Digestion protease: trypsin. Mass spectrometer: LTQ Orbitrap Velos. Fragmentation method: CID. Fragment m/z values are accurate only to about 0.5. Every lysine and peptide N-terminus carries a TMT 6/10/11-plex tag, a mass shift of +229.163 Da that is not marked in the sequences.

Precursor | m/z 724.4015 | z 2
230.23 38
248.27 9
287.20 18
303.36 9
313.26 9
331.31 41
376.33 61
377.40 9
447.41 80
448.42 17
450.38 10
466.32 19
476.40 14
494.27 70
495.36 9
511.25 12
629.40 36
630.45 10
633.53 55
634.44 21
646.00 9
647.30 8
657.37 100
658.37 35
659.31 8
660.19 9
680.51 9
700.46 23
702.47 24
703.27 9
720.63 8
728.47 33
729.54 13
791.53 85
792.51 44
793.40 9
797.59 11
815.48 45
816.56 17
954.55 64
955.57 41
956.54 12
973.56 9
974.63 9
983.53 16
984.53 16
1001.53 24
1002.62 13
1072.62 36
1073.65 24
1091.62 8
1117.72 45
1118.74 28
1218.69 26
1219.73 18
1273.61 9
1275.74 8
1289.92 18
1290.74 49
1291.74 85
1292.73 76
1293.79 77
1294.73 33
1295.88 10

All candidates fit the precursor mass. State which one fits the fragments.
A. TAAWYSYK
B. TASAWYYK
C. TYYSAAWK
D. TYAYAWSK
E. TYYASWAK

TYYASWAK, option E. The b and y ions that match come to 5 for A, 5 for B, 10 for C, 8 for D and 14 for E.

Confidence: 0.99
Ion assignments: {"a1": 303.36, "b1": 331.31, "y1": 376.33, "y1 isotope": 377.40, "y2": 447.41, "y2 isotope": 448.42, "a2": 466.32, "b2-18": 476.40, "b2": 494.27, "b2 isotope": 495.36, "a3": 629.40, "y3": 633.53, "y3 isotope": 634.44, "b3": 657.37, "b3 isotope": 658.37, "a4": 700.46, "y4-18": 702.47, "y4": 720.63, "b4": 728.47, "b4 isotope": 729.54, "y5": 791.53, "y5 isotope": 792.51, "b5": 815.48, "b5 isotope": 816.56, "y6": 954.55, "y6 isotope": 955.57, "a6": 973.56, "b6-18": 983.53, "b6": 1001.53, "b6 isotope": 1002.62, "b7": 1072.62, "b7 isotope": 1073.65, "y7": 1117.72, "y7 isotope": 1118.74}